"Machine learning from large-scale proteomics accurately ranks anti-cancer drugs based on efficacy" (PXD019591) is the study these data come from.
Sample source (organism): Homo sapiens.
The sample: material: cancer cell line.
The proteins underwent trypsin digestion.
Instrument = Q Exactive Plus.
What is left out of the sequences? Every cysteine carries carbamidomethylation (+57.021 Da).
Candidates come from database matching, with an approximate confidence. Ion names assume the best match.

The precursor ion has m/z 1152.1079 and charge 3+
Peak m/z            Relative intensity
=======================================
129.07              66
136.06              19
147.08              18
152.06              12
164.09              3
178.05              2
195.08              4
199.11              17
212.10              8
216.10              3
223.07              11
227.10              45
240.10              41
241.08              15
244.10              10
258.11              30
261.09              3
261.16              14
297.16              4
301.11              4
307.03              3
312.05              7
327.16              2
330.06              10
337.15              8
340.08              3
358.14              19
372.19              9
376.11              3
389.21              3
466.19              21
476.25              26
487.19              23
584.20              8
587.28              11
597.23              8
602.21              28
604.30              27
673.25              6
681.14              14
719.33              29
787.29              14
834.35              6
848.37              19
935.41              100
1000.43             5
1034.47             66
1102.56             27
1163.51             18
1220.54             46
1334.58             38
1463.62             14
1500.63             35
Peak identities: 935.41 y8+, 1034.47 y9+, 1220.54 y11+, 227.10 int. PE, 240.10 b2-H2O+, 1334.58 y12+, 258.11 b2+, 719.33 y6+, 602.21 int. PEMED, 604.30 y5+, 476.25 y4+, 487.19 int. PEME, 466.19 b4-H2O+, 358.14 int. PEM, 848.37 y7+, 1163.51 y10+, 199.11 int. PE-CO, 241.08 b2-NH3+, 261.16 y2+, 1463.62 y13+, 587.28 y5-NH3+, 372.19 y3-NH3+, 597.23 b5-H2O+, 337.15 b3-H2O+, 673.25 int. PEMEDA, 301.11 int. DAN, 376.11 int. MED, 261.09 int. EM, 389.21 y3+, 216.10 int. QS, 327.16 a3+
Match: EQPEMEDANS(ph)EKS(ph)INEENGEVSEDQSQNK [probable, 90%]
Modifications: phosphorylation on S10 and phosphorylation on S13
Elemental formula: C129H206N38O67P2S
Calculated monoisotopic mass: 3453.3076 Da
Precursor error: -1.7 ppm
Intensity explained: 71%
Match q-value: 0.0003
Protein's organism: Homo sapiens
Neutral mass: 3453.302 Da
Residues the ladder does not order: E1-Q2, P3-E16, N28-K29